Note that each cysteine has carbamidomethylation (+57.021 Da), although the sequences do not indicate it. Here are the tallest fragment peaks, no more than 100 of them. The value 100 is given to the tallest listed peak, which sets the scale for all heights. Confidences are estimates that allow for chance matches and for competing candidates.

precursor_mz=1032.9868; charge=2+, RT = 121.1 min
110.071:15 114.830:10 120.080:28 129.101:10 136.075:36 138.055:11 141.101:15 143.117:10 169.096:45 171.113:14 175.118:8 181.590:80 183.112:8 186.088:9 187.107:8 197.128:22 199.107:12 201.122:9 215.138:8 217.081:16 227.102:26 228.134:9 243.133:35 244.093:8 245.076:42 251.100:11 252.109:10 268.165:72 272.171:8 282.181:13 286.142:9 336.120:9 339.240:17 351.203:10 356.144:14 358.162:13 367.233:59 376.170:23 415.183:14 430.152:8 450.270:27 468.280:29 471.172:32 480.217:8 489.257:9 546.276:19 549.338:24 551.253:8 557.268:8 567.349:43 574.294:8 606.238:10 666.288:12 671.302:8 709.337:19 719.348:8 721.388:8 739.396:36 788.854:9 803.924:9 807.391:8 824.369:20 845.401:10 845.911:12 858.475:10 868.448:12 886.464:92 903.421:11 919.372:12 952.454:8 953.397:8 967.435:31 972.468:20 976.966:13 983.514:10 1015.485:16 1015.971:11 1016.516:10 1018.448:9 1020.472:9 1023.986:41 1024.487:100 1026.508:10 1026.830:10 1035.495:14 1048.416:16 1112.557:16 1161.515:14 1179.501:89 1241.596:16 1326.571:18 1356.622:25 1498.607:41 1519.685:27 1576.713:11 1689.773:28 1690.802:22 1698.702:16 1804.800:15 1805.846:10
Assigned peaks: 376.170 y3, 489.257 y4, 546.276 y5, 709.337 y6, 824.369 y7, 953.397 y8, 1179.501 y10, 1326.571 y11, 1498.607 y13, 169.096 b2, 268.165 b3, 367.233 b4, 468.280 b5, 567.349 b6, 739.396 b8, 886.464 b9, 983.514 b10, 1112.557 b11, 1241.596 b12, 1356.622 b13, 1519.685 b14, 1576.713 b15, 243.133 y2-H2O, 358.162 y3-H2O, 450.270 b5-H2O, 549.338 b6-H2O, 721.388 b8-H2O, 868.448 b9-H2O, 141.101 a2, 339.240 a4, 1023.986 p-H2O(2+), 143.117 internal AV-CO, 171.113 internal AV, 183.112 internal VT-H2O, 199.107 internal PE-CO, 201.122 internal VT, 217.081 internal ED-CO, 227.102 internal PE, 245.076 internal ED, 336.120 internal DYG, 356.144 internal PEE, 415.183 internal GLDE, 471.172 internal PEED, 120.080 Imm-F, 136.075 Imm-Y, 1024.487 p-H2O(2+) 13C
ID: PAVVTVGDFPEEDYGLDEI 0.99
Formula: C93H137N19O34 | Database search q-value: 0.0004 | Protein: Tubulin-folding cofactor B (TBCB, Q99426) | Protein positions: 226-244 | Taxon: Homo sapiens | Residues the ladder does not order: P1-A2, G7-D8, D17-I19

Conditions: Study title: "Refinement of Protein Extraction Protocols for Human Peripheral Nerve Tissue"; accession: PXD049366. Species of origin: Homo sapiens. Recorded for this sample: material: sural nerve tissue, fresh frozen; extract: RIPA buffer, Bullet Blender. The peptides result from digestion with trypsin. Instrument: Orbitrap Eclipse (fragmentation by HCD).